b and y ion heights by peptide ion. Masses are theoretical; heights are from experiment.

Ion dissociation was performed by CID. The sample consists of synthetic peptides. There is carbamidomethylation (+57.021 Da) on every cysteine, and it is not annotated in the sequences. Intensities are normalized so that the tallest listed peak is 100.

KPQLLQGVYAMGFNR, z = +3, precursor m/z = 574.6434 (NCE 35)
<pre>
175.119(4) = y(1)
226.155(1) = b(2)
234.152(1) = b(4)^2+
247.130(1) = y(4)^2+
289.162(4) = y(2)
290.694(1) = b(5)^2+
312.650(7) = y(5)^2+
348.168(6) = y(6)^2+
354.214(1) = b(3)
354.724(1) = b(6)^2+
383.235(3) = b(7)^2+
429.700(31) = y(7)^2+
432.769(27) = b(8)^2+
436.230(27) = y(3)
467.298(5) = b(4)
479.234(2) = y(8)^2+
493.252(100) = y(4)
507.745(2) = y(9)^2+
514.300(33) = b(9)^2+
549.819(74) = b(10)^2+
580.382(10) = b(5)
615.339(51) = b(11)^2+
624.292(51) = y(5)
628.316(1) = y(11)^2+
643.850(35) = b(12)^2+
695.329(27) = y(6)
708.440(3) = b(6)
717.384(11) = b(13)^2+
748.888(6) = y(13)^2+
765.462(6) = b(7)
774.406(8) = b(14)^2+
797.414(3) = y(14)^2+
858.393(34) = y(7)
864.530(21) = b(8)
957.461(1) = y(8)
1014.483(1) = y(9)
1027.594(4) = b(9)
1098.631(6) = b(10)
1229.671(1) = b(11)
</pre>

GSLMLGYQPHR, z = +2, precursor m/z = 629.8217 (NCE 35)
<pre>
258.145(8) = b(3)
312.178(2) = y(2)
350.680(1) = y(5)^2+
379.191(1) = y(6)^2+
389.185(9) = b(4)
409.231(66) = y(3)
435.733(5) = y(7)^2+
501.253(19) = y(8)^2+
502.269(13) = b(5)
537.289(23) = y(4)
557.795(12) = y(9)^2+
559.291(5) = b(6)
601.311(2) = y(10)^2+
700.353(24) = y(5)
722.354(9) = b(7)
757.374(100) = y(6)
850.413(19) = b(8)
870.458(46) = y(7)
947.466(1) = b(9)
1001.499(9) = y(8)
1084.524(13) = b(10)
1114.583(1) = y(9)
</pre>

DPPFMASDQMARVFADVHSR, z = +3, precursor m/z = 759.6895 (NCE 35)
<pre>
213.087(1) = b(2)
262.151(2) = y(2)
307.156(1) = y(5)^2+
310.140(10) = b(3)
399.210(4) = y(3)
416.209(1) = y(7)^2+
457.208(18) = b(4)
465.743(3) = y(8)^2+
498.278(27) = y(4)
543.794(4) = y(9)^2+
579.312(8) = y(10)^2+
588.249(25) = b(5)
613.305(13) = y(5)
644.833(22) = y(11)^2+
659.286(23) = b(6)
674.295(22) = b(12)^2+
684.342(23) = y(6)
708.862(47) = y(12)^2+
723.829(20) = b(13)^2+
746.318(12) = b(7)
766.375(3) = y(13)^2+
797.363(18) = b(14)^2+
809.891(69) = y(14)^2+
831.411(17) = y(7)
832.882(17) = b(15)^2+
845.410(100) = y(15)^2+
861.345(9) = b(8)
890.395(12) = b(16)^2+
910.930(77) = y(16)^2+
930.479(8) = y(8)
939.929(4) = b(17)^2+
984.464(60) = y(17)^2+
989.403(5) = b(9)
1008.459(5) = b(18)^2+
1081.517(1) = y(19)^2+
1086.580(1) = y(9)
1120.444(3) = b(10)
1191.481(2) = b(11)
1288.658(1) = y(11)
1347.582(1) = b(12)
1416.716(1) = y(12)
1593.719(1) = b(14)
</pre>

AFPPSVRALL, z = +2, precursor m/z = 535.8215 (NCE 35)
<pre>
219.113(1) = b(2)
245.186(1) = y(2)
286.200(1) = y(5)^2+
316.166(1) = b(3)
316.223(1) = y(3)
378.214(1) = b(7)^2+
378.242(1) = y(7)^2+
413.732(2) = b(8)^2+
426.769(100) = y(8)^2+
470.274(16) = b(9)^2+
472.324(1) = y(4)
500.250(1) = b(5)
500.303(1) = y(9)^2+
571.393(1) = y(5)
599.319(1) = b(6)
658.425(1) = y(6)
755.420(3) = b(7)
755.477(3) = y(7)
826.457(2) = b(8)
852.530(3) = y(8)
939.541(2) = b(9)
</pre>